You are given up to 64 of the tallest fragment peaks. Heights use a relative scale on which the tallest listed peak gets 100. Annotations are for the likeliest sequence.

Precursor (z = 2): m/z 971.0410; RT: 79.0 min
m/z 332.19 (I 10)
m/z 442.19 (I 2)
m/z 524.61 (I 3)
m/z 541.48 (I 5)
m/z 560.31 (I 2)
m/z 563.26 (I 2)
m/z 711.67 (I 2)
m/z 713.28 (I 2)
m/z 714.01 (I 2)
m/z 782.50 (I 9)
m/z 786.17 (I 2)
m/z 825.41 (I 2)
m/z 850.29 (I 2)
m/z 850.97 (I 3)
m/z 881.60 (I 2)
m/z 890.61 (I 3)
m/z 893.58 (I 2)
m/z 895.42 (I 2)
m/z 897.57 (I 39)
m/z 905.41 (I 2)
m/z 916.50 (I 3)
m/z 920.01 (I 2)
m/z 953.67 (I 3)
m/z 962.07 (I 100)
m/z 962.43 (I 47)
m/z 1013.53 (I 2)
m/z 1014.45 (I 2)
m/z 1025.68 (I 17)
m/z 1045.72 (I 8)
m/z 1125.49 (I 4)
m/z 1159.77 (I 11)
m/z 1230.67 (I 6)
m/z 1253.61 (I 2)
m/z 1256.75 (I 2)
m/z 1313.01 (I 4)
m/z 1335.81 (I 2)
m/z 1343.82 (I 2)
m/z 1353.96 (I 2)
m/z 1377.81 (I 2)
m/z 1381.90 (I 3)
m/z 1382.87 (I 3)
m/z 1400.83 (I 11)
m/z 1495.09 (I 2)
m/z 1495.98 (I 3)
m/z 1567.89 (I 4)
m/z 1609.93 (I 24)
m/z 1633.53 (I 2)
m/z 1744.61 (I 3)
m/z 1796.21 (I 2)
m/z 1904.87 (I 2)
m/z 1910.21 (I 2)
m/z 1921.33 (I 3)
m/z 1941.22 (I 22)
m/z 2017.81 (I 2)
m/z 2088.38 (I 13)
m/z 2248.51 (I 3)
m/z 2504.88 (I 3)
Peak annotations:
mz,ion
332.19,y(3)
442.19,b(4)
524.61,b(5)-NH3
541.48,b(5)
560.31,y(5)
711.67,b(7)
782.50,b(8)
897.57,b(9)
916.50,y(8)
962.07,precursor-H2O^2
1025.68,b(10)
1159.77,y(10)
1230.67,y(11)
1343.82,y(12)
1353.96,a(13)
1381.90,b(13)
1400.83,y(13)
1495.09,b(14)
1495.98,b(14) iso1
1609.93,b(15)
Sequence: KIEAVGLADQVQEIDGKK
Match confidence: 99%
Monoisotopic mass: 1940.0579 Da | Precursor mass error: +4.9 ppm | Matched intensity: 61% | Cleavages seen: 10 of 17 | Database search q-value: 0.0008 | Source protein: Uncharacterized protein (dnm_066050, A0A975BS28) | Residues: 17-34 | Species: Desulfonema magnum

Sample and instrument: Sampled organism(s): Desulfonema magnum str. Montpellier. Sample details: material: cells; medium: benzoate; extract: whole-cell lysate, in-solution tryptic digest (shotgun). enzyme=trypsin. These spectra were measured on Bruker Daltonics amaZon series. The fragment scans are low resolution (about ±0.5 m/z).